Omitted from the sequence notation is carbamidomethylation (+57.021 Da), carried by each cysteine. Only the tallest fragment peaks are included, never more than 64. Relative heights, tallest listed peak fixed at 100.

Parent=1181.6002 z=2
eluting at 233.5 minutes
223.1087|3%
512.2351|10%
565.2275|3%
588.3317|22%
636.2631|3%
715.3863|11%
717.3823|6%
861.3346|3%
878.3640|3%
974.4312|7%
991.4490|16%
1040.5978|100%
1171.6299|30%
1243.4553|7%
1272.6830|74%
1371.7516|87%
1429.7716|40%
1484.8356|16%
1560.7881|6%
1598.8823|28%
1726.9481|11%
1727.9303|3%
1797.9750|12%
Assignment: SYGQEAQNIVTMPLLEGLDGVK (confidence 90%)
Theoretical neutral mass: 2361.1886 Da; Precursor error: -1.2 ppm; Explained intensity: 85%; From protein: Tyrosine--tRNA ligase (tyrS, Q88QQ2); Precursor neutral mass: 2361.186 Da
Annotation: 1040.60: y(10)+; 1371.75: y(13)+; 1272.68: y(12)+; 1171.63: y(11)+; 1598.88: y(15)+; 588.33: y(6)+; 991.45: b(9)+; 1484.84: y(14)+; 1797.98: y(17)+; 1726.95: y(16)+; 974.43: b(9)-NH3+; 717.38: y(7)+; 861.33: b(8)-NH3+; 565.23: b(5)+; 878.36: b(8)+; 636.26: b(6)+; 223.11: a(2)+

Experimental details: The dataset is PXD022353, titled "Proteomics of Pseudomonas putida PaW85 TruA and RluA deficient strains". Biological source: Pseudomonas putida KT2440. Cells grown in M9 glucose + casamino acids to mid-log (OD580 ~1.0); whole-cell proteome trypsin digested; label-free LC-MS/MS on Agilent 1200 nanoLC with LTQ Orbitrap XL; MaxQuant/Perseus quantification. Recorded for this sample: strain: PaW85 (KT2440 isogenic); material: whole cells; genotype: truA deletion; medium: M9 glucose + casamino acids; time: mid-log phase. The protease used was trypsin. The instrument used was LTQ Orbitrap XL.